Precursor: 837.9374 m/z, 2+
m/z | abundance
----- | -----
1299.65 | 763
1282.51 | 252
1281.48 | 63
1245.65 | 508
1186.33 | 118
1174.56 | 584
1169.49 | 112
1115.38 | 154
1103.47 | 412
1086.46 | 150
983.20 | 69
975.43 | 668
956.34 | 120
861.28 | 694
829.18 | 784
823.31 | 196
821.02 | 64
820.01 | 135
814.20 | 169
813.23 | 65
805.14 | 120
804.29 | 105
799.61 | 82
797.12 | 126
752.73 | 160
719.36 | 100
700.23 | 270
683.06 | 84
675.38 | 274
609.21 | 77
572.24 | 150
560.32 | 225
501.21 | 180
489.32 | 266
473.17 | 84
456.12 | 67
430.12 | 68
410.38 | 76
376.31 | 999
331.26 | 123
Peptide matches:
1. LGC(cam)VAAQNGEDAIK(tmt) (99%)
Molecular formula: C67[13C]4H120N19[15N]O24S; Mass error: -0.4 ppm; Cleavages seen: 12 of 13; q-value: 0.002; Source protein: Protein kinase C epsilon type (Prkce, P16054); Location: 650-663; Neutral mass: 1673.860 Da
Assigned peaks: b3 = 331.26, y1 = 376.31, b4 = 430.12, a5 = 473.17, y2 = 489.32, b5 = 501.21, y3 = 560.32, b6 = 572.24, y4 = 675.38, b7 = 700.23, y12 2+ = 752.73, y5 = 804.29, b8 = 814.20, parent-H2O 2+ = 829.18, y6 = 861.28, y7 = 975.43, y8-NH3 = 1086.46, y8 = 1103.47, b11 = 1115.38, b12-NH3 = 1169.49, y9 = 1174.56, b12 = 1186.33, y10 = 1245.65, b13-H2O = 1281.48, b13-NH3 = 1282.51, b13 = 1299.65

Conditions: The sample derives from Mus musculus. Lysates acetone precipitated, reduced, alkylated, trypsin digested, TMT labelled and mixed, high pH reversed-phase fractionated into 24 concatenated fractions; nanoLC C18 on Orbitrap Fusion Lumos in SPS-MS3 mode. Digestion: trypsin. Fragmented using CID. MS2 resolution: low (0.5 m/z tolerance).